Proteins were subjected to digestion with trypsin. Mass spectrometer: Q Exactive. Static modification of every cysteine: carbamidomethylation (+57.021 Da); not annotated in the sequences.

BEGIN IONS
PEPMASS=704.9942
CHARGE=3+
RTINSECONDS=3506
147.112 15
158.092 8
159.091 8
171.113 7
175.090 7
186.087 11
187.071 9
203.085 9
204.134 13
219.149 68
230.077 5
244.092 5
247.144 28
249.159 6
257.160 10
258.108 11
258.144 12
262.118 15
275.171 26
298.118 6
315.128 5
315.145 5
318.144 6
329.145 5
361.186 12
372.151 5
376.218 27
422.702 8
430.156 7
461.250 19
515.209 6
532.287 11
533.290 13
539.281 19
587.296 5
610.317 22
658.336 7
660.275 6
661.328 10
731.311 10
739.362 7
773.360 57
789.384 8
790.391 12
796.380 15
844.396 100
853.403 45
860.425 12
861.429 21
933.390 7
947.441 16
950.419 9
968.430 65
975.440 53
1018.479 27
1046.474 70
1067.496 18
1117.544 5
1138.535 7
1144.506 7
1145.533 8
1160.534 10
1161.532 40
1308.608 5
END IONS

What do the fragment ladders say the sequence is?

The precursor ion at m/z 704.9942 carries charge 3+, so its neutral mass is 2111.961 Da.

Start at 19.018 (water plus a proton) and follow the y series from the C-terminus:
y1 147.112: +128.094 = K
y2 204.134: +57.022 = G
y3 275.171: +71.037 = A
y4 376.218: +101.047 = T
y5 539.281: +163.063 = Y
y6 610.317: +71.036 = A
y7 739.362: +129.045 = E
y8 796.380: +57.018 = G
y9 853.403: +57.023 = G
y10 968.430: +115.027 = D
y11 1067.496: +99.066 = V
y12 1138.535: +71.039 = A
Intact peptide (MH+) less the final y ion: 974.43 = a gap (residues unknown)

b ions read from the N-terminal end; the starting point is a proton (1.007):
b 587.296: +586.289 = a gap (residues unknown)
b 658.336: +71.040 = A
b 773.360: +115.024 = D
b 844.396: +71.036 = A
b 975.440: +131.044 = M
b 1046.474: +71.034 = A
b 1145.533: +99.059 = V

From these steps alone: [gap 586.289]ADAMAVDGGEAYTAGK.

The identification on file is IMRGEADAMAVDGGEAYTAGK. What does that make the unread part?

586.289 Da is IMRGE, whose residues add up to 586.290.
The peptide's calculated mass is 2111.962 Da.

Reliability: 0.99
Annotated peaks: 147.11 is y1, 171.11 is int AV, 175.09 is int AM-CO, 187.07 is int GE, 203.09 is int AM, 204.13 is y2, 230.08 is int DGG, 244.09 is int GGE, 257.16 is y3-H2O, 258.11 is int GEA, 258.14 is y3-NH3, 275.17 is y3, 315.13 is int GGEA, 329.15 is int VDGG, 376.22 is y4, 422.70 is b8++, 539.28 is y5, 587.30 is b5, 610.32 is y6, 658.34 is b6, 739.36 is y7, 773.36 is b7, 796.38 is y8, 844.40 is b8, 853.40 is y9, 947.44 is a9, 950.42 is y10-H2O, 968.43 is y10, 975.44 is b9, 1018.48 is a10, 1046.47 is b10, 1067.50 is y11, 1117.54 is a11, 1138.54 is y12, 1145.53 is b11
Probable second peptide in the scan: VFNADAQEAWQK (2+), giving 247.14 is b2, 361.19 is b3, 461.25 is y3, 532.29 is y4, 661.33 is y5, 789.38 is y6, 860.43 is y7, 1160.53 is y10